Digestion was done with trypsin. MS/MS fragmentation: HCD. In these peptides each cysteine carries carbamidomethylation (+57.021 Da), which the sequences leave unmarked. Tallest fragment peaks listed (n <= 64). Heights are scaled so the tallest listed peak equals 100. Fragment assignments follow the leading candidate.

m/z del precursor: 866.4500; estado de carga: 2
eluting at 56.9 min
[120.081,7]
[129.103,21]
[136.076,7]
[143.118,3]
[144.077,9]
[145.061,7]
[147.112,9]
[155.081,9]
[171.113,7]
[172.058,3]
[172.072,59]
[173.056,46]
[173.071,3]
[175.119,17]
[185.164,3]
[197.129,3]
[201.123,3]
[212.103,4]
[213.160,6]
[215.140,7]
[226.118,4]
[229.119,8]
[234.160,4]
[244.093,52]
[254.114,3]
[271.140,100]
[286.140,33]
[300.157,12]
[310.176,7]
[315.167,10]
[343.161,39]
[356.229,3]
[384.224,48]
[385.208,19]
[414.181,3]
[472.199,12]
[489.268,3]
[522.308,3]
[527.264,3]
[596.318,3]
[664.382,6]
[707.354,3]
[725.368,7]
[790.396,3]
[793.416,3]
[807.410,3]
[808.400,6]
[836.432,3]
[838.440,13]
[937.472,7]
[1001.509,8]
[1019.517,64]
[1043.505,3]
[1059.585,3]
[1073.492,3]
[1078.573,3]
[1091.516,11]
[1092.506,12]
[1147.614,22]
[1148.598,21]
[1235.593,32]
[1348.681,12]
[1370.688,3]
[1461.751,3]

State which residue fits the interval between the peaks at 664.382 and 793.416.
The distance between the peaks is 129.034, which fits the residue mass of glutamate (E), 129.043.

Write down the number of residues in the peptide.
15 residues.

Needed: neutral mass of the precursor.
1730.885 Da; that is (m/z − 1.00728) times 2.

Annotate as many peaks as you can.
136.076 -> Imm-Y, 144.077 -> a1, 172.072 -> b1, 175.119 -> y1, 185.164 -> int. VL-28, 201.123 -> int. LS, 213.160 -> int. VL, 254.114 -> b2-17, 271.140 -> b2, 343.161 -> int. EAAA, 356.229 -> a3, 384.224 -> b3, 522.308 -> y4, 664.382 -> y6, 793.416 -> y7, 1001.509 -> y9-18, 1019.517 -> y9, 1235.593 -> y11, 1348.681 -> y12, 1461.751 -> y13

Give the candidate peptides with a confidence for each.
[Carbamyl]-QVLLSEPEEAAALYR, secure

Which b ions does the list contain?
b1, b2 and b3.